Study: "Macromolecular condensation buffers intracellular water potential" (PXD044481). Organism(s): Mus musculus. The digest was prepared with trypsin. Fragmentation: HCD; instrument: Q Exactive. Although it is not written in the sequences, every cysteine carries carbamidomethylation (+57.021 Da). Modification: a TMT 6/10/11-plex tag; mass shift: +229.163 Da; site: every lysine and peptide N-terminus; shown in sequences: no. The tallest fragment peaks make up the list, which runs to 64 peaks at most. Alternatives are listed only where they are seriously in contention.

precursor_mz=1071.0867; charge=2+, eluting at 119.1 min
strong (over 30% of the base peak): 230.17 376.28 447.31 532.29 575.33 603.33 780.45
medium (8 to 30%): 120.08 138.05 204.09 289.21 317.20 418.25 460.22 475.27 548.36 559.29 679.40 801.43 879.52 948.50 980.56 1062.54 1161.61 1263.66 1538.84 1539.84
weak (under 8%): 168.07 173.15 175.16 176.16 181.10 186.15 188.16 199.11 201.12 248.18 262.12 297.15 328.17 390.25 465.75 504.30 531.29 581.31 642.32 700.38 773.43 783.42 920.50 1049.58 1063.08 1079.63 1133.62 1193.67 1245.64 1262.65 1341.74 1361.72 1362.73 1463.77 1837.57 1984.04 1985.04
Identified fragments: 376.28: y1 +K | 447.31: y2 +A | 548.36: y3 +T | 679.40: y4 +M | 780.45: y5 +T | 879.52: y6 +V | 980.56: y7 +T | 1079.63: y8 +V | 1193.67: y9 +N | 1538.84: y12 +PTF | 317.20: b1 +S | 418.25: b2 +T | 475.27: b3 +G | 532.29: b4 +G | 603.33: b5 +A | 700.38: b6 +P | 801.43: b7 +T | 948.50: b8 +F | 1062.54: b9 +N | 1161.61: b10 +V | 1262.65: b11 +T | 1361.72: b12 +V | 783.42: b7-H2O | 289.21: a1 | 390.25: a2 | 504.30: a4 | 575.33: a5 | 773.43: a7 | 920.50: a8 | 1133.62: a10 | 181.10: internal PT-H2O | 199.11: internal PT | 201.12: internal VT | 262.12: internal FN | 460.22: internal PTFN | 559.29: internal PTFNV | 120.08: imm F | 230.17: intact tag | 1263.66: b11 13C | 1362.73: b12 13C
Call: STGGAPTFNVTVTMTAK (prob. 99%)
Mods: only the fixed ones | Formula: C88[13C]8H159N21[15N]2O29S | Theoretical neutral mass: 2140.1604 Da | Cleavages seen: 16 of 16 | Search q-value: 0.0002 | Species: Mus musculus | Neutral mass: 2140.159 Da | Order taken from the database: none